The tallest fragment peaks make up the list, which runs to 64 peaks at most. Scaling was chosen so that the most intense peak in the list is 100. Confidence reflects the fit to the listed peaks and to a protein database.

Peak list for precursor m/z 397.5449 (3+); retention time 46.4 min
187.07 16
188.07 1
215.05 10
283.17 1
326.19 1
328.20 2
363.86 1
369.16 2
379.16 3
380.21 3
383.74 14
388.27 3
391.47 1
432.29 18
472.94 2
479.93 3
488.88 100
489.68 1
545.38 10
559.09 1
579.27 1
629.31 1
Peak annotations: 432.29 is y7 2+, 488.88 is y8 2+ +L, 545.38 is y9 2+ +L, 215.05 is b2 +TL, 479.93 is y8-H2O 2+, 187.07 is a2, 383.74 is y6 2+ or b7 2+
Peptide call: TLLPHFGYDK (prob. 0.99)
Molecular formula: C57H83N13O15
Share of listed intensity explained: 87%
Cleavages seen: 3 of 9
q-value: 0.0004
Order not fixed by the main ion series: P4-K10

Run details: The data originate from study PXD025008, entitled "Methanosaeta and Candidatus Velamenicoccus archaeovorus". Differential ultracentrifugation (10 000 S and 100 S), protein extraction, SDS-PAGE with 10 slices per lane, in-gel trypsin digestion, C18 ZipTip cleanup, Easy-nLC II nano-HPLC with LTQ Orbitrap Velos MS/MS. Sample conditions: run type: fraction series; organism: Methanosaeta and Candidatus Velamenicoccus archaeovorus (enrichment culture); material: cells; medium: methanogenic medium with limonene as carbon source; fraction: gel slice 10. Protease used: trypsin. The fragmentation method was CID, and the measurements were made on LTQ Orbitrap Velos. Fragment m/z values are accurate only to about 0.5.